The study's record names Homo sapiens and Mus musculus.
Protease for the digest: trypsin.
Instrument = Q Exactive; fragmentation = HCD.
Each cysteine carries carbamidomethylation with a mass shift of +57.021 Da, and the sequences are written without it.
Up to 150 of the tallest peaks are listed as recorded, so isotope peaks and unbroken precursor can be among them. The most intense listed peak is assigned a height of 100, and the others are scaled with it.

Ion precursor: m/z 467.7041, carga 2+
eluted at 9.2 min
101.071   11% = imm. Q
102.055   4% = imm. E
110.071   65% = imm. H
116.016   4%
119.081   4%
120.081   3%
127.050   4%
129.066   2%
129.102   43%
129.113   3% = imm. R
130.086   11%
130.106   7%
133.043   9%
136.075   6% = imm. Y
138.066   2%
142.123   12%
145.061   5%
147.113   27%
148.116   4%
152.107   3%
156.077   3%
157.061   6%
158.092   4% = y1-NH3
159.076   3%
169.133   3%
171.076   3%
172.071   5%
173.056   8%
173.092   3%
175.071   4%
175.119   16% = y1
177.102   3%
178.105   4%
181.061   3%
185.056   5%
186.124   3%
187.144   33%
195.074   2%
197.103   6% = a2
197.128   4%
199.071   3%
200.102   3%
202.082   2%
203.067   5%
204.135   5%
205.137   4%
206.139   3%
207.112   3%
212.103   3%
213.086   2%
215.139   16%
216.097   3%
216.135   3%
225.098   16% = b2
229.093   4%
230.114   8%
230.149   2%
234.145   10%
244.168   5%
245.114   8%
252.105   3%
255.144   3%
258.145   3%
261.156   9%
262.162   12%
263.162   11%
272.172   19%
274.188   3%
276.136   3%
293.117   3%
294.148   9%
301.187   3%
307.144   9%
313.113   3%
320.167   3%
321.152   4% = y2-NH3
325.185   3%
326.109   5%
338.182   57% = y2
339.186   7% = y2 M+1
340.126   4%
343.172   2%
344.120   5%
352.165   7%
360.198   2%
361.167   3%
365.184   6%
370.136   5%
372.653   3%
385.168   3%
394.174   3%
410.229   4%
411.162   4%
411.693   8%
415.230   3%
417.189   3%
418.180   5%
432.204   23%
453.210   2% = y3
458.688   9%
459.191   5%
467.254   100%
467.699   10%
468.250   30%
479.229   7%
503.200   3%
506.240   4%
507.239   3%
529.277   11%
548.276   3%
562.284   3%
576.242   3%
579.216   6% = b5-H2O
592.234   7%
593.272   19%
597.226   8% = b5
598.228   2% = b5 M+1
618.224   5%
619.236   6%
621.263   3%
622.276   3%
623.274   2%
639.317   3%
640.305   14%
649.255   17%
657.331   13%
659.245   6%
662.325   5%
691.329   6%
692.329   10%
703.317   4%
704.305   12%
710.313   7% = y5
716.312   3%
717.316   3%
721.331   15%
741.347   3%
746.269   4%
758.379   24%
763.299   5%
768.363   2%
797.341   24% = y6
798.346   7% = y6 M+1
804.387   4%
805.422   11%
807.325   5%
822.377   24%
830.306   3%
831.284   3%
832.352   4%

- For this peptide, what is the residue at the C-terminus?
  Arginine (R)

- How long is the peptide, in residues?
  The peptide is 7 residues long.

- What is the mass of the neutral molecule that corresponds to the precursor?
  Neutral mass = 2 × (m/z − 1.00728) = 933.394 Da.

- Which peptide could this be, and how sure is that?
  HSQEDYR (very likely, 90%)
Probably mixed in: ITQNNAM[Oxidation]K/2 at m/z 468.23, with y1 147.113, b2 215.139, y2 294.148, y3 365.184, y4 479.229, y5 593.272, y6 721.331, y7 822.377